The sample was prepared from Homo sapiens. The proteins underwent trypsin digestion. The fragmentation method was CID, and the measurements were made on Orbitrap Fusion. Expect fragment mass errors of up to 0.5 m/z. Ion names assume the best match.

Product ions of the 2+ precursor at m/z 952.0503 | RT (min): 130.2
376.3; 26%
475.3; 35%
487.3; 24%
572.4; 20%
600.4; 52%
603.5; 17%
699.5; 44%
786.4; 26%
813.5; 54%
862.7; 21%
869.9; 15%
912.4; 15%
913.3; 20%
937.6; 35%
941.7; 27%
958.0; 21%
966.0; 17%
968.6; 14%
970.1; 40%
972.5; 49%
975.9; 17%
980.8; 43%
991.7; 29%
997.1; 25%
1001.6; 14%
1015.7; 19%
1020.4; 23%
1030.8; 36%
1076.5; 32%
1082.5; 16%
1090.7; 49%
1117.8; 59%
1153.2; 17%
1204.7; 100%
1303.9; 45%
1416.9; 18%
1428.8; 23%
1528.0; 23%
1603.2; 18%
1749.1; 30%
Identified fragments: 376.3 [y1 +K(tmt)], 475.3 [y2 +V], 603.5 [y3 +Q], 813.5 [y5 +PL], 1030.8 [y7 +GC(cam)], 1117.8 [y8 +S], 1204.7 [y9 +S], 1303.9 [y10 +V], 1416.9 [y11 +L], 1603.2 [y12 +W], 487.3 [b2 +(tmt)-AW], 600.4 [b3 +L], 699.5 [b4 +V], 786.4 [b5 +S], 1090.7 [b8 +SGC(cam)], 1428.8 [b11 +PLQ], 1528.0 [b12 +V], 912.4 [b7-H2O], 572.4 [a3]
Candidate: (tmt)-AWLVSSGC(cam)PLQVK(tmt)
Confidence: 99%
Chemical formula: C81[13C]8H145N19[15N]2O22S
Intensity explained: 57%
Backbone bonds with an ion: 10 of 12
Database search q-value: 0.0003
Taxon: Homo sapiens
Stretches of unproven order: G7-C8, P9-L10